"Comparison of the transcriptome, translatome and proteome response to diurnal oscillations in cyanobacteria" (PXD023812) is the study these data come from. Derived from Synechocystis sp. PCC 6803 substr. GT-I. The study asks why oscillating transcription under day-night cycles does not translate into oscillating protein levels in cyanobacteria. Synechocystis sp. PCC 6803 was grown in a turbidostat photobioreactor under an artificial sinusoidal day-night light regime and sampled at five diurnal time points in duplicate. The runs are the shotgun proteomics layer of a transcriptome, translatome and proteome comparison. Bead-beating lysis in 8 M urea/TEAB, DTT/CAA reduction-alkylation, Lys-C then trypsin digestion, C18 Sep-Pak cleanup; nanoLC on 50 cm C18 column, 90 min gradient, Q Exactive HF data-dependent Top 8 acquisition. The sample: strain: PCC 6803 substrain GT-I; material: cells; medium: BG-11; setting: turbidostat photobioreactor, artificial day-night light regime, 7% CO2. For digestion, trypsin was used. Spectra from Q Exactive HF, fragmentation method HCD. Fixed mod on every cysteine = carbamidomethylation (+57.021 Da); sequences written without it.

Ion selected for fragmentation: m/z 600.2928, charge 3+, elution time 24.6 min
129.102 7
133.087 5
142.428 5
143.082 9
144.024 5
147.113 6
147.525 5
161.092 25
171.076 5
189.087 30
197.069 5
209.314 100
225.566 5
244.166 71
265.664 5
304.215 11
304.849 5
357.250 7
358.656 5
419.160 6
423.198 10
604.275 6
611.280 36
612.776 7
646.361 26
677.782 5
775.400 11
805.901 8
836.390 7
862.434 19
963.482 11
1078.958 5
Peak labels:
| m/z | ion |
|---|---|
| 129.102 | y(1)-H2O |
| 147.113 | y(1) |
| 161.092 | a(2) |
| 171.076 | b(2)-H2O |
| 189.087 | b(2) |
| 244.166 | y(2) |
| 357.250 | y(3) |
| 419.160 | internal EAM(ox)A |
| 423.198 | internal VDHA |
| 611.280 | b(6) |
| 612.776 | b(12)++ |
| 646.361 | y(6) |
| 677.782 | b(13)-NH3++ |
| 775.400 | y(7) |
| 805.901 | y(15)++ |
| 836.390 | b(8) |
| 862.434 | y(8) |
| 963.482 | y(9) |
Possible peptides: {"STVDHAPQTSEAM(ox)AIPK": 0.99}
Molecular formula: C75H123N21O28S
Monoisotopic mass: 1797.8567 Da
Cleavages seen: 10 of 16
From protein: 47 kD protein (slr0609, P74756)
Stretches of unproven order: S1-T2, V3-A6, P7-Q8, M13-A14